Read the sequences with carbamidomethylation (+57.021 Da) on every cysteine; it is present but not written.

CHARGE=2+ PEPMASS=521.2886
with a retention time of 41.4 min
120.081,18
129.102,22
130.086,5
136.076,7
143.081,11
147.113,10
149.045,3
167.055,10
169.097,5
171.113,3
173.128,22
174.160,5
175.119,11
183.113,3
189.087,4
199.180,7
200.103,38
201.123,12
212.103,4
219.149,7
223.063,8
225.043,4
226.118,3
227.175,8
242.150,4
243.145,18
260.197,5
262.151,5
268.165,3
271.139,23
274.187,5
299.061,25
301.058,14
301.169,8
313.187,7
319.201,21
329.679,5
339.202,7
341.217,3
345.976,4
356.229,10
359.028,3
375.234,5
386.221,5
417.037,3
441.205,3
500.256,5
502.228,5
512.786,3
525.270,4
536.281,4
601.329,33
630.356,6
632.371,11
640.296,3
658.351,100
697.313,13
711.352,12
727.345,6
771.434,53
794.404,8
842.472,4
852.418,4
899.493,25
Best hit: AAGALGPELSR
ID confidence: firm
Elemental formula: C44H76N14O15; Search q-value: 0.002; Organism: Candida albicans; Peptide ends: one end was not made by the enzyme
Identified fragments: [(143.08, "b2"), (171.11, "LG internal"), (173.13, "LS-28 internal"), (175.12, "y1"), (183.11, "LS-18 internal"), (200.10, "b3"), (201.12, "LS internal"), (242.15, "GAL internal"), (243.15, "a4"), (262.15, "y2"), (268.17, "LGP internal"), (271.14, "b4"), (301.17, "y5^2+"), (313.19, "AGAL internal"), (329.68, "y6^2+"), (339.20, "ALGP internal"), (375.23, "y3"), (386.22, "y7^2+"), (601.33, "y5"), (658.35, "y6"), (771.43, "y7"), (842.47, "y8"), (899.49, "y9")]

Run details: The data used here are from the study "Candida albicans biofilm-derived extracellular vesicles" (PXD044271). Biological source: Candida albicans. Sample details: strain: SC5314; material: biofilm-derived extracellular vesicles; medium: RPMI 1640 with HEPES; time: 48 h biofilm growth. Peptides were generated by digestion with trypsin. Mass spectrometer used: Q Exactive HF.